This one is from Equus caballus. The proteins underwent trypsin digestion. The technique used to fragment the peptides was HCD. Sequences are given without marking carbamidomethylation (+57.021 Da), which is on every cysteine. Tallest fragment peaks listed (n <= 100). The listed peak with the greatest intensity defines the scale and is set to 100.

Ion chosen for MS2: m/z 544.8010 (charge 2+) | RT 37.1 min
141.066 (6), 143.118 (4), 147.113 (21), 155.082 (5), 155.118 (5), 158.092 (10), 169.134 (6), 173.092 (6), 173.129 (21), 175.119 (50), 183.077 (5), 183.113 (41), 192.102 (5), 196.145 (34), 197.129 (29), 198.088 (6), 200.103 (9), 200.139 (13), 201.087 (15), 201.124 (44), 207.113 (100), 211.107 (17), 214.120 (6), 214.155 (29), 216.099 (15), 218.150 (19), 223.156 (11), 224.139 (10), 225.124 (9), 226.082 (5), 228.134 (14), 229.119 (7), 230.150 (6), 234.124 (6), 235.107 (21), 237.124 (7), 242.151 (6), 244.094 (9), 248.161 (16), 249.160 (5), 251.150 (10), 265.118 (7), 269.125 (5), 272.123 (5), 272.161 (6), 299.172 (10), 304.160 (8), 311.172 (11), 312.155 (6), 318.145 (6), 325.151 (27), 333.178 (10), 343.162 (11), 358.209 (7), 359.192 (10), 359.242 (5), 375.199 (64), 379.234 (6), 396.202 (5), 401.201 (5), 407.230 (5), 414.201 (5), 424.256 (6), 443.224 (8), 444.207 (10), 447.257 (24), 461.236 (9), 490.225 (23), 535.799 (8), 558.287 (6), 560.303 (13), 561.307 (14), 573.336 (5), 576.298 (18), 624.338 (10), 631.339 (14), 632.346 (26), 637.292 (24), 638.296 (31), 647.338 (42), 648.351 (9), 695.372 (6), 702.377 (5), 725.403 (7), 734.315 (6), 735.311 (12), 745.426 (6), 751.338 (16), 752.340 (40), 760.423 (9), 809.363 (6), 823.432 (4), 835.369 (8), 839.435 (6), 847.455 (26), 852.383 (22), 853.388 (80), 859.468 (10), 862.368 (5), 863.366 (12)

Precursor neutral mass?
The value is 1087.587 Da, the product of (m/z − 1.00728) and 2.

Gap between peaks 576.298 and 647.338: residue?
Here the gap is 71.040, a match for alanine (A) with its residue mass of 71.037.

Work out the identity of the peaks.
y1	147.113
a2	214.155
b2-H2O	224.139
b2-NH3	225.124
y2-H2O	230.150
b2	242.151
y2	248.161
b3-H2O	311.172
b3-NH3	312.155
y3-H2O	358.209
y3-NH3	359.192
b4-H2O	424.256
y4	447.257
prec-H2O 2+	535.799
y5-H2O	558.287
y5	576.298
b6-H2O	624.338
y6	647.338
b7-H2O	695.372
y7	760.423
b8-H2O	823.432
y8	847.455

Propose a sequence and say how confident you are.
QLSLAEAQTK
How sure: very high
Looks chimeric with: EVNLAVQDAK, charge 2, m/z 543.79; its peaks: y2 218.150, b2 229.119, y3 333.178, b3 343.162, y4 461.236, y5 560.303, y6 631.339